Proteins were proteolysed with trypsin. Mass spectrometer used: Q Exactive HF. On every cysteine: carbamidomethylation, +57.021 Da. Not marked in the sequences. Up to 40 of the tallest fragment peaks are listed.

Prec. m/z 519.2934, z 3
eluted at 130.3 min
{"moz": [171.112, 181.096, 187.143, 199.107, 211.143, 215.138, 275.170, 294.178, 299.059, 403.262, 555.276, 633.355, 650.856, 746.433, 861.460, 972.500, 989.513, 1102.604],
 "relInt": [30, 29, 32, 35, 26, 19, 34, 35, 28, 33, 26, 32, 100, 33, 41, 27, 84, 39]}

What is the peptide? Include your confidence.
AALPTIQDLTEKGAK (confidence 99%)

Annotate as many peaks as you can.
y3 +GAK (275.170); y4 +K (403.262); y6 +TE (633.355); y7 +L (746.433); y8 +D (861.460); y9 +Q (989.513); y10 +I (1102.604); y12(2+) +PT (650.856); y9-17 (972.500); PT-28 internal (171.112); PT-18 internal (181.096); TI-28 internal (187.143); PT internal (199.107); LP internal (211.143); TI internal (215.138); PTIQD internal (555.276)

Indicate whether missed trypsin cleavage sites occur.
1 found, after K12.